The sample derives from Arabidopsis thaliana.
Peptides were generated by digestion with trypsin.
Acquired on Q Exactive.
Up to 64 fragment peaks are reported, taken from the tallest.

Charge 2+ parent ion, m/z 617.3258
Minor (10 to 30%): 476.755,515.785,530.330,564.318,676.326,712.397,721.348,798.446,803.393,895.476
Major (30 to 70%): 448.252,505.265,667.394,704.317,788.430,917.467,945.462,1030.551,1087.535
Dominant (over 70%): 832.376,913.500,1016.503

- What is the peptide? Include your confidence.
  {"[-17.0265]-QIGGPMHQLAAK": "99%"}

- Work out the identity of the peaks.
  - 448.25: y8++
- 476.76: y9++
- 505.27: y10++
- 530.33: y5+
- 667.39: y6+
- 676.33: a7+
- 704.32: b7+
- 832.38: b8+
- 895.48: y8+
- 917.47: a9+
- 945.46: b9+
- 1016.50: b10+
- 1087.54: b11+

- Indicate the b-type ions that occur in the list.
  b7, b8, b9, b10 and b11.

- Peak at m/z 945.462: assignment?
  The peak at m/z 945.462 is b9+: the first 9 residues (QIGGPMHQL), charge 1+.

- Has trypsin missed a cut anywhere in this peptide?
  No missed sites.

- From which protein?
  1-deoxy-D-xylulose-5-phosphate synthase, chloroplastic (DXS, Q38854), residues 293 to 304 (other genes whose proteins hold it: 1).